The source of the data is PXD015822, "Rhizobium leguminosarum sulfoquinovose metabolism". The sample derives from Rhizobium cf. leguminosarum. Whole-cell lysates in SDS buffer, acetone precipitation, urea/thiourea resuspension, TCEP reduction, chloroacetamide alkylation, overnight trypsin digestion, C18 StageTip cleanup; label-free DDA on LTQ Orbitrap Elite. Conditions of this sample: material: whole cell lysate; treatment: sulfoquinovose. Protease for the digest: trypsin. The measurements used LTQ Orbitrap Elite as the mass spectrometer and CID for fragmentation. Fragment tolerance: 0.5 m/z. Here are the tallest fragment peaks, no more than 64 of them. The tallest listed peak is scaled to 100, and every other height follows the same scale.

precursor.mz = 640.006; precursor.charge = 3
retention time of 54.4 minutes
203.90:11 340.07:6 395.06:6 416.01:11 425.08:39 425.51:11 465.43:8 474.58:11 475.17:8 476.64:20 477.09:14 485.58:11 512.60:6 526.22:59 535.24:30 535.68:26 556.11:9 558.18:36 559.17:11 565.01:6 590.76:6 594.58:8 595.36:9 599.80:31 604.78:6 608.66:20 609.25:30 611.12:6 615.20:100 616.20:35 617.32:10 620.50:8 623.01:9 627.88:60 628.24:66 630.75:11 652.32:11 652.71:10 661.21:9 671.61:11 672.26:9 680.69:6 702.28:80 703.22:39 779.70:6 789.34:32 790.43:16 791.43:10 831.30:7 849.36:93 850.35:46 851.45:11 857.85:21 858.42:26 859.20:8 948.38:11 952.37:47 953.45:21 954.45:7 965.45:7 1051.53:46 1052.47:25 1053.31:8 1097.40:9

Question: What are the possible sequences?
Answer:
1) EPNKPIGAYVFSGPTGVGK - 99%

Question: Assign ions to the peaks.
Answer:
203.90: y(2)
340.07: b(6)^2+
425.08: y(9)^2+
474.58: y(10)^2+
476.64: b(9)-18^2+
485.58: b(9)^2+
535.24: b(10)^2+
556.11: y(11)^2+
558.18: y(6)
559.17: y(6) 13C
599.80: b(11)-18^2+
609.25: b(11)^2+
615.20: y(7)
616.20: y(7) 13C
620.50: y(13)^2+
652.32: b(12)^2+
661.21: b(6)-18
680.69: b(13)^2+
702.28: y(8)
703.22: y(8) 13C
779.70: b(15)^2+
789.34: y(16)^2+
831.30: y(9)-18
849.36: y(9)
850.35: y(9) 13C
858.42: b(17)^2+
948.38: y(10)

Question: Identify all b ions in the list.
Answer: b6, b9, b10, b11, b12, b13, b15 and b17.

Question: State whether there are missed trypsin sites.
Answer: None.